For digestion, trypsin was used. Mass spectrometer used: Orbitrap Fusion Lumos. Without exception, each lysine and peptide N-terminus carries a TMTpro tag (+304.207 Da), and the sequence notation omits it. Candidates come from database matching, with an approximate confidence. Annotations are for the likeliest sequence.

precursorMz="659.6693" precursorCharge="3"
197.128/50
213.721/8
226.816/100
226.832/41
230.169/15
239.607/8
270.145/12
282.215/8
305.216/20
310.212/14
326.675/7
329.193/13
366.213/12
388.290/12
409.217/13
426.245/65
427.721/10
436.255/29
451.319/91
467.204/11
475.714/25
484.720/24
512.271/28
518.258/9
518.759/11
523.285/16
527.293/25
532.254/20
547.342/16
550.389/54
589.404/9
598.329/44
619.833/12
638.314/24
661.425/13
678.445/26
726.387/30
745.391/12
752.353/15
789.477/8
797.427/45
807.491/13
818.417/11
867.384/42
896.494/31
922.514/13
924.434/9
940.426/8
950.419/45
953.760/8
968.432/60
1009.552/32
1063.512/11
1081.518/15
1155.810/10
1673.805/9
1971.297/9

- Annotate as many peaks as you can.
  329.193 [y(3)] | 426.245 [y(4)] | 527.293 [y(5)] | 598.329 [y(6)] | 726.387 [y(7)] | 797.427 [y(8)] | 896.494 [y(9)] | 436.255 [b(1)] | 523.285 [b(2)] | 638.314 [b(3)] | 752.353 [b(4)] | 867.384 [b(5)] | 968.432 [b(6)] | 1081.518 [b(7)] | 409.217 [y(4)-NH3] | 950.419 [b(6)-H2O] | 1063.512 [b(7)-H2O] | 270.145 [internal ATP] | 305.216 [whole tag]

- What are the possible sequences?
  MSDNDTIVAQATPPGR (0.99)

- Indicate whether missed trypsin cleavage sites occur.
  Missed cleavages: none.

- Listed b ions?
  b1, b2, b3, b4, b5, b6 and b7.

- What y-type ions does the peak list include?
  y3, y4, y5, y6, y7, y8 and y9.

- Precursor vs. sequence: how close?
  Using the theoretical m/z of 659.6725, one obtains an error of -4.9 ppm.